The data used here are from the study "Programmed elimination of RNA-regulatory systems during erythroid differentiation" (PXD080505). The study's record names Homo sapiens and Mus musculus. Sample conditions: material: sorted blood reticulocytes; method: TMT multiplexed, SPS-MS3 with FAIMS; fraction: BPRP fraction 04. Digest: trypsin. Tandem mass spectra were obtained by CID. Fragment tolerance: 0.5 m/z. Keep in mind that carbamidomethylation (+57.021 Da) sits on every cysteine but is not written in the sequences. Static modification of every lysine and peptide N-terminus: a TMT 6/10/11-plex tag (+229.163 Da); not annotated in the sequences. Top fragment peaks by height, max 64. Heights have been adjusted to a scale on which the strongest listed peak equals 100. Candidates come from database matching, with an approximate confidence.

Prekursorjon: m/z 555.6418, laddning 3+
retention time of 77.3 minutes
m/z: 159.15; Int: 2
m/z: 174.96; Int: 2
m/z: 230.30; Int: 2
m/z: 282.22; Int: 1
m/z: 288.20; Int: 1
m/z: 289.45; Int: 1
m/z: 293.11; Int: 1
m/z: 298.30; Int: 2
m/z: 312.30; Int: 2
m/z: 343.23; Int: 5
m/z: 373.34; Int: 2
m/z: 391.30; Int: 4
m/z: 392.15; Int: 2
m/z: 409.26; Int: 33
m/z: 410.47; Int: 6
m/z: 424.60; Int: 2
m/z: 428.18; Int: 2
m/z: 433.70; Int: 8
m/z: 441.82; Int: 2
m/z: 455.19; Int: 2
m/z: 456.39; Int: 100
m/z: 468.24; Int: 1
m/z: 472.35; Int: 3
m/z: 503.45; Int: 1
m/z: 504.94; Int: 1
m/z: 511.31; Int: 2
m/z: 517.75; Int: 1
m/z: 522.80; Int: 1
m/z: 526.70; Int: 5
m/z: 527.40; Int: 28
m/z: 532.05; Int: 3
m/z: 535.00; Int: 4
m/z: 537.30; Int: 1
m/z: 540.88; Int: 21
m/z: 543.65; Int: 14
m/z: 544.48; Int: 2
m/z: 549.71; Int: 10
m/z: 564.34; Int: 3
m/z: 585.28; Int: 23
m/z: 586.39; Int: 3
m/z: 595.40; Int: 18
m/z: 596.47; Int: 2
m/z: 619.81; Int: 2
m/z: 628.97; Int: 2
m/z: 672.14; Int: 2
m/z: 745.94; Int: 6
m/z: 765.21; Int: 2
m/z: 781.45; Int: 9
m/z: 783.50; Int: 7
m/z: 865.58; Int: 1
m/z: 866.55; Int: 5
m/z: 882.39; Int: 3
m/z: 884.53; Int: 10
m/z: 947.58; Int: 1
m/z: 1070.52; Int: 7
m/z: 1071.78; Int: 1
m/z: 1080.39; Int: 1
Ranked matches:
- ELIPTTWWPHR - high
Calculated monoisotopic mass: 1663.9038 Da
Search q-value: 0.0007
Organism: Mus musculus
Order not fixed by the main ion series: E1-L2, P4-T5
Annotated peaks: 409.26 (y_3), 585.28 (b_3), 540.88 (y_8 2+), 595.40 (y_4), 549.71 (parent-H2O 3+), 884.53 (b_6), 781.45 (y_5), 433.70 (b_6-H2O 2+ or y_6-NH3 2+), 783.50 (b_5), 1070.52 (b_7), 745.94 (b_10 2+), 866.55 (b_6-H2O), 882.39 (y_6), 472.35 (b_2), 586.39 (b_3 M+1), 628.97 (b_8 2+), 159.15 (W immonium), 298.30 (y_4 2+), 441.82 (y_6 2+), 312.30 (y_2), 596.47 (y_4 M+1)